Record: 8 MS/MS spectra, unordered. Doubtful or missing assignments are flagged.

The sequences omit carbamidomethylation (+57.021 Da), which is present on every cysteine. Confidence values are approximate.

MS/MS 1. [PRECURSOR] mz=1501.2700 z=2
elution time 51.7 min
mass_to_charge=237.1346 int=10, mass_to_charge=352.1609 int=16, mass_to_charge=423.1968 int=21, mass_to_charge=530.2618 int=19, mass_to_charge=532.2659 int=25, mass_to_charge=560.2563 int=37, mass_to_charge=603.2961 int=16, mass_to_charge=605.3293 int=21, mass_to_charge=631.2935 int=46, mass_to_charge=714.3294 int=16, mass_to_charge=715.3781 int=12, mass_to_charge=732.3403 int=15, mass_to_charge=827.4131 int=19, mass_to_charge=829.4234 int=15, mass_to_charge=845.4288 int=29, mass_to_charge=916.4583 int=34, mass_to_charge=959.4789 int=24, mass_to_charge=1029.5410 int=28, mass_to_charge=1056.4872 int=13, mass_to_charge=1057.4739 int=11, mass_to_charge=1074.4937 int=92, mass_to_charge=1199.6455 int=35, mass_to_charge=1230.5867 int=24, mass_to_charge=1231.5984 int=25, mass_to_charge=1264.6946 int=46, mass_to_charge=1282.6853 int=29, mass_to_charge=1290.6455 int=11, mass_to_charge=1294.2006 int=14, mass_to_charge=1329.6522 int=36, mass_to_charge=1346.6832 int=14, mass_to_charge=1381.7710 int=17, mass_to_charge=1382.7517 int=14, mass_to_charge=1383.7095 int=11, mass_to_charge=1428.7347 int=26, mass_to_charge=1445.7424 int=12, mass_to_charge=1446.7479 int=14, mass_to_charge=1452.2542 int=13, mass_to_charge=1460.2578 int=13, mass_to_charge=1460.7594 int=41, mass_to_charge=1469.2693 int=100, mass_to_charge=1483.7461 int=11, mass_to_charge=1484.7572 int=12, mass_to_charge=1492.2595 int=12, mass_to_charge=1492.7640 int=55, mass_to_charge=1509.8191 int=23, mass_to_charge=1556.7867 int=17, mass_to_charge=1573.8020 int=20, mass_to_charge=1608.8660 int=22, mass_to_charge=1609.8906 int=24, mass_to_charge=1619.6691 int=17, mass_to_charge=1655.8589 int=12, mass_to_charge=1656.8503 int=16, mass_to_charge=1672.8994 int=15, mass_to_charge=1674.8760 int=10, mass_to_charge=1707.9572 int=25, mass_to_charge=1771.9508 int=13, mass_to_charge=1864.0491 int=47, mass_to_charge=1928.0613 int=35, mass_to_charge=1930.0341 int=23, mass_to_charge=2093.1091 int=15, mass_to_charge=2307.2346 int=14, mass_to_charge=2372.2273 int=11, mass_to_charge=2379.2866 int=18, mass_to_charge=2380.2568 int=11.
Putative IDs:
1. HVDAHATLNDGVVVQVM[+15.9949]GLLSNNNQALR (very strong, 99%)
Assigned peaks: 1469.2693 precursor-CH4SO^2+, 1074.4937 b(10), 1492.7640 precursor-NH3^2+, 631.2935 b(6), 560.2563 b(5), 1329.6522 b(13), 1199.6455 y(11), 1928.0613 y(18), 916.4583 y(8), 845.4288 b(8), 1282.6853 y(12)-CH4SO, 1029.5410 y(9), 1428.7347 b(14), 1707.9572 y(16)-CH4SO, 1231.5984 b(12) 13C, 1230.5867 b(12), 959.4789 b(9), 1509.8191 y(14)-CH4SO, 423.1968 b(4), 1573.8020 y(14), 827.4131 b(8)-H2O, 1556.7867 b(15), 352.1609 b(3), 1656.8503 b(16) 13C, 603.2961 a(6), 714.3294 b(7)-H2O, 732.3403 b(7), 1672.8994 y(15), 829.4234 y(7), 2093.1091 y(20)-CH4SO, 1446.7479 y(13) 13C, 2307.2346 y(22)-CH4SO, 1346.6832 y(12), 1056.4872 b(10)-H2O, 1771.9508 y(16), 1445.7424 y(13), 715.3781 y(6), 1655.8589 b(16), 1492.2595 precursor-H2O^2+, 1057.4739 b(10)-NH3, 237.1346 b(2)

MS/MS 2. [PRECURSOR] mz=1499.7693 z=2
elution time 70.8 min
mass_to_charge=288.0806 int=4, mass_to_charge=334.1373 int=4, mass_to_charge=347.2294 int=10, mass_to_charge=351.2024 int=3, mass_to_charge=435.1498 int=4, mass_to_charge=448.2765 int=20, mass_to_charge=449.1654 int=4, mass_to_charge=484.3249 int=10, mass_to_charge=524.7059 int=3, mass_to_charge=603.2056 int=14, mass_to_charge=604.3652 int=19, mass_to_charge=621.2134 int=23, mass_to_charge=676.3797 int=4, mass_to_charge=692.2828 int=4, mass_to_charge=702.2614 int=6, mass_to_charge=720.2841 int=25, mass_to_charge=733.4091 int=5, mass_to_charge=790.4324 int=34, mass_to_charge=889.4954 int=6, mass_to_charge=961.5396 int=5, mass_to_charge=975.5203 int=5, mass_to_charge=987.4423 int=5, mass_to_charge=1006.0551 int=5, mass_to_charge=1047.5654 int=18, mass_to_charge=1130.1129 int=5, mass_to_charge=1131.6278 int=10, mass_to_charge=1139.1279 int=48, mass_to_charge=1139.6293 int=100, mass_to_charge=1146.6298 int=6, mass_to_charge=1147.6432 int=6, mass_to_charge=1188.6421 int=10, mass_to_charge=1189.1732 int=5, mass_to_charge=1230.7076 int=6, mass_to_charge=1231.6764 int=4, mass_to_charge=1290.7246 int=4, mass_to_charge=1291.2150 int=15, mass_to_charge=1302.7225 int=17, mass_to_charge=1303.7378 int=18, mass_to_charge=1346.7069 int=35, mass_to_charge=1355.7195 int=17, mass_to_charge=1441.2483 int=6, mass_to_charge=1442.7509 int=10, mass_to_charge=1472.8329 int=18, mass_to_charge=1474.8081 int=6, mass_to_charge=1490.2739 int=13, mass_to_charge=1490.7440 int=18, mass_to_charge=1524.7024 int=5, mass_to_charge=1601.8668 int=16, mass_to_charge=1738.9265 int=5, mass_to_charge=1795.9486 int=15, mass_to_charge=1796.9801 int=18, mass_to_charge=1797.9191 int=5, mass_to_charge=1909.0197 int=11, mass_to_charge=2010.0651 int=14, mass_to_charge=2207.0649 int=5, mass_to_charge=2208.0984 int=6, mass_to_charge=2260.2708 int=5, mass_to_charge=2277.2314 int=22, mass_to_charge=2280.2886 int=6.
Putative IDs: none found

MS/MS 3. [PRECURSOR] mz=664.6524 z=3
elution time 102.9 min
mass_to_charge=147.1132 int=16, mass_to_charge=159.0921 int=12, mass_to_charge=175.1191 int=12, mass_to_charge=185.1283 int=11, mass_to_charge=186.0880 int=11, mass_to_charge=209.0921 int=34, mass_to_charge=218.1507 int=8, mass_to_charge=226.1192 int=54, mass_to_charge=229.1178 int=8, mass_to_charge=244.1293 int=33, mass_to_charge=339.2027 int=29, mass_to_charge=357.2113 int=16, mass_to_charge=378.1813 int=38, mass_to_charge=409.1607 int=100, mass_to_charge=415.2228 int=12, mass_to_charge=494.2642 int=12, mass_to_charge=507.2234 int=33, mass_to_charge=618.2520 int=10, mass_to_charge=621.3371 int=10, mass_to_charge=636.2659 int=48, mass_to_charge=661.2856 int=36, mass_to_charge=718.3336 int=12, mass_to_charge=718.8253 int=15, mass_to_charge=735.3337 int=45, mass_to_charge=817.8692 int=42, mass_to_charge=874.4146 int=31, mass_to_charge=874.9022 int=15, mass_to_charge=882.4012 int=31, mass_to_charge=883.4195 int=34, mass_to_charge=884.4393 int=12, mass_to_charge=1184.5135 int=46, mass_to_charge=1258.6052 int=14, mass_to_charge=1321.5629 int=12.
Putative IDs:
1. DKLAELHGNMFVEECAK selected as M+1 (strong, 90%)
Assigned peaks: 226.1192 b(2)-H2O, 636.2659 y(5), 1184.5135 y(10), 735.3337 y(6), 817.8692 y(14)^2+, 378.1813 y(3), 661.2856 y(11)^2+, 244.1293 b(2), 507.2234 y(4), 882.4012 y(7), 874.4146 y(15)^2+, 339.2027 b(3)-H2O, 357.2113 b(3), 147.1132 y(1), 1321.5629 y(11), 185.1283 int(LA), 618.2520 y(5)-H2O, 229.1178 int(VE), 218.1507 y(2)

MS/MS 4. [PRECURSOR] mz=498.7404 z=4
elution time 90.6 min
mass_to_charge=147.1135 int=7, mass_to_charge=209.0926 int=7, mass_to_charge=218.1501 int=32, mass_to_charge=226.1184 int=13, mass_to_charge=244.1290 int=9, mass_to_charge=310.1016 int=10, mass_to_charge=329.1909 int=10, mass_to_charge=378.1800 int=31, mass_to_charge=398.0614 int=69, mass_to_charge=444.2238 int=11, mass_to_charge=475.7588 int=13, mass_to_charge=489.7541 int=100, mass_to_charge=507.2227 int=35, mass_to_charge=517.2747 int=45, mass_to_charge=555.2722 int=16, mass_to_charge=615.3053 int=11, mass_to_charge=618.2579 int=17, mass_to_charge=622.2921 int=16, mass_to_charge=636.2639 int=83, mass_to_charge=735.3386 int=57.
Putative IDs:
1. DKLAELHGNMFVEECAK selected as M+1 (strong, 90%)
Assigned peaks: 489.7541 b(9)^2+, 636.2639 y(5), 735.3386 y(6), 507.2227 y(4), 218.1501 y(2), 378.1800 y(3), 618.2579 y(5)-H2O, 555.2722 b(10)^2+, 226.1184 b(2)-H2O, 244.1290 b(2), 147.1135 y(1)

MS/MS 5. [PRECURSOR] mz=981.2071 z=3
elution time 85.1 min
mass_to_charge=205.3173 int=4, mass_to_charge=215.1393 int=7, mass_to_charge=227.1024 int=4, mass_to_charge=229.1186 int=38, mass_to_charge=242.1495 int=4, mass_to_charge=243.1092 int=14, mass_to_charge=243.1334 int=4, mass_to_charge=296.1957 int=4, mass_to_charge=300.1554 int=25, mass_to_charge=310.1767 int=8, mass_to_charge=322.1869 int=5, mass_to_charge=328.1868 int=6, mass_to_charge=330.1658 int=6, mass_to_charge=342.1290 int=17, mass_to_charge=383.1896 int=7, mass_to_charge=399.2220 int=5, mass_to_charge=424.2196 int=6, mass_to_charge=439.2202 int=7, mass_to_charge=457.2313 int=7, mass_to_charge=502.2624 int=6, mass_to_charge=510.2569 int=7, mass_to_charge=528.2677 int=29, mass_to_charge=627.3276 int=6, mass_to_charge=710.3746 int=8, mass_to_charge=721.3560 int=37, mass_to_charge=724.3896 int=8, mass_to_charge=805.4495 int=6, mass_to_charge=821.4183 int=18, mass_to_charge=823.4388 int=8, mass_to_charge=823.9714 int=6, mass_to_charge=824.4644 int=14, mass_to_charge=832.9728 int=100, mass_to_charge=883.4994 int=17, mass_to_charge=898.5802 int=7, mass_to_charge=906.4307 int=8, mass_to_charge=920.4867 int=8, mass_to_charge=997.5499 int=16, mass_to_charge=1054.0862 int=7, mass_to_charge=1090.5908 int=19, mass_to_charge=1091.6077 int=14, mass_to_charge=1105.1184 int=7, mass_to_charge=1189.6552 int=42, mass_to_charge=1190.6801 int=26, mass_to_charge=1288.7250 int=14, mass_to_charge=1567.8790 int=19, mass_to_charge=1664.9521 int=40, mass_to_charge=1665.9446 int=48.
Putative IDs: not identified

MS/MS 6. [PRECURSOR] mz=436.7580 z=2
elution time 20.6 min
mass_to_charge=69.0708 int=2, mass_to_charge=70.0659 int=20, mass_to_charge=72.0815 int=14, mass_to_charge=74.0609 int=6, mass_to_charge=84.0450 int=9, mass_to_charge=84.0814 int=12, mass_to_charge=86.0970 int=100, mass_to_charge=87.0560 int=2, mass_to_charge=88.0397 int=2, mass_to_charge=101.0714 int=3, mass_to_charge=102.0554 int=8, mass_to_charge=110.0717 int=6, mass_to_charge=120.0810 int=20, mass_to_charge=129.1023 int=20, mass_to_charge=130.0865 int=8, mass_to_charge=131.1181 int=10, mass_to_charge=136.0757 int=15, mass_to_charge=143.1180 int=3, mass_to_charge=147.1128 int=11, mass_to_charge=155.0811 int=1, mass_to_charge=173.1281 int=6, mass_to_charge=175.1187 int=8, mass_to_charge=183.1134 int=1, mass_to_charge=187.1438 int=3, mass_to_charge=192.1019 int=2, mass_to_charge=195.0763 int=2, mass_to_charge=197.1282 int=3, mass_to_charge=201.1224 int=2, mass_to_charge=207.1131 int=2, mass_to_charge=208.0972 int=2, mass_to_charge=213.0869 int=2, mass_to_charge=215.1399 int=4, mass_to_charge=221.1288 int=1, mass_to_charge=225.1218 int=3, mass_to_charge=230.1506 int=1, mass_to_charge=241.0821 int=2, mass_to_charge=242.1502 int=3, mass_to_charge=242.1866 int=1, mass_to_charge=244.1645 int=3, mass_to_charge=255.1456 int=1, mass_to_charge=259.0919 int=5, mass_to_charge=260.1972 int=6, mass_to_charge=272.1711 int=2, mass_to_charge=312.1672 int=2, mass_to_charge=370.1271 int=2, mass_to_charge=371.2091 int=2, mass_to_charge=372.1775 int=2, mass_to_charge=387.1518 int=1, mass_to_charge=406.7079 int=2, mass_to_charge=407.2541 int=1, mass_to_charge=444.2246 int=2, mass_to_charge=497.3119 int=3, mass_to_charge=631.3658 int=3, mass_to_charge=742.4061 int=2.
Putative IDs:
1. LQEEIIK (very weak, 15%)
2. LQEELLK (very weak, 15%)
The I/L forms fit the peaks equally well.
Assigned peaks (top candidate): 86.0970 imm. L/I, 129.1023 y(1)-H2O, 84.0814 imm. K-NH3, 147.1128 y(1), 84.0450 imm. E-H2O, 130.0865 y(1)-NH3, 102.0554 imm. E, 260.1972 y(2), 225.1218 b(2)-NH3, 101.0714 imm. Q, 631.3658 y(5), 242.1502 b(2), 372.1775 int(EEI), 371.2091 y(6)-H2O^2+, 742.4061 y(6)-NH3, 242.1866 y(2)-H2O, 387.1518 int(QEE)

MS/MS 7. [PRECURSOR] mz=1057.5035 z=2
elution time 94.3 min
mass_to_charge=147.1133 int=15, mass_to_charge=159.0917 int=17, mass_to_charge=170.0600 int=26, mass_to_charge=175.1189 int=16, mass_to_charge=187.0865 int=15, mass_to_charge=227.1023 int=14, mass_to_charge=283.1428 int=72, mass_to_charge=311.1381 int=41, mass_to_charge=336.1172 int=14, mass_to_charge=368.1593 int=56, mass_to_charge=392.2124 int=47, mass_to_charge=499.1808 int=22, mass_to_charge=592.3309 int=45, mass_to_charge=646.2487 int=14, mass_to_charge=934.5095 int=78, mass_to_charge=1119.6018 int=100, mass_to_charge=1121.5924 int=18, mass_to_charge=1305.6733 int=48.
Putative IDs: no confident match

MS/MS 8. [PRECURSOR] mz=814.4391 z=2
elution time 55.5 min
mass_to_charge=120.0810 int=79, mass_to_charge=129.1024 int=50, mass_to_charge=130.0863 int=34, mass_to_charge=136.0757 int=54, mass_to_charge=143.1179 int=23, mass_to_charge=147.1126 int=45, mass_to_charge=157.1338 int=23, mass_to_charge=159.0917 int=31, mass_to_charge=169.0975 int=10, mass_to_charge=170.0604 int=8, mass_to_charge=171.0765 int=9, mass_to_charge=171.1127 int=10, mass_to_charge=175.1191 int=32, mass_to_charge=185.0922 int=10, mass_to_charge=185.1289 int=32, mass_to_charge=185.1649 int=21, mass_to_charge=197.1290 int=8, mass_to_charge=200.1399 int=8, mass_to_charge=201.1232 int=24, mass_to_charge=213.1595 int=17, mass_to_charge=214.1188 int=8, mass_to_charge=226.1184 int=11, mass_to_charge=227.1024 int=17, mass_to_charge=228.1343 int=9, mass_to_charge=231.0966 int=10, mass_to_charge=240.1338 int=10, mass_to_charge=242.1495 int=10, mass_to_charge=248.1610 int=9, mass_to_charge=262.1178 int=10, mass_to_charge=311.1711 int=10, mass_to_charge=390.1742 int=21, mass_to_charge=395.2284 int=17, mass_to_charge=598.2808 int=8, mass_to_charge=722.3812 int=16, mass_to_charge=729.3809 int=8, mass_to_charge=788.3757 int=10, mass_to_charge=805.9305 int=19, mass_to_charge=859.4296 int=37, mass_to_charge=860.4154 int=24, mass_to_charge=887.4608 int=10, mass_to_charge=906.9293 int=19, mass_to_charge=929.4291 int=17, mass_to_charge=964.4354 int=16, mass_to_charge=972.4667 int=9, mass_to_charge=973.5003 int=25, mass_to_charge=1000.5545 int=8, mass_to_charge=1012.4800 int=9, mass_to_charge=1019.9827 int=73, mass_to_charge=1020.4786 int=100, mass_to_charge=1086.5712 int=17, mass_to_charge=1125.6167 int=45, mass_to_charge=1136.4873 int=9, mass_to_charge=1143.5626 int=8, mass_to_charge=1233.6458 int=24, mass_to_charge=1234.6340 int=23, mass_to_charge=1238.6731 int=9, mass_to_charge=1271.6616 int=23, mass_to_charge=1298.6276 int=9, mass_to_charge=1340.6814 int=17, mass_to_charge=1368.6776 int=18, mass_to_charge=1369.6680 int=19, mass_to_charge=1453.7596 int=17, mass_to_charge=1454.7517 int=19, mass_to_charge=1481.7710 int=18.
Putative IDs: no confident match

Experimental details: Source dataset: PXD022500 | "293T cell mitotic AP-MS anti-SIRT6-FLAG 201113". Organism(s): Homo sapiens. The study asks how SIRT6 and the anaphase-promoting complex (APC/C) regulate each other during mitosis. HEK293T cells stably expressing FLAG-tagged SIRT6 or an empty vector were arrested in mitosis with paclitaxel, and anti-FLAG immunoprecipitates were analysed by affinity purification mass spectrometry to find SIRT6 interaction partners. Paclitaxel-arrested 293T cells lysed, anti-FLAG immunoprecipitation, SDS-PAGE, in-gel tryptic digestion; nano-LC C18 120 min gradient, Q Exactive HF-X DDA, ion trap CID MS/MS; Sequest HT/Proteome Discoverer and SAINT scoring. Protease for the digest: trypsin. Note that fragmentation was by HCD.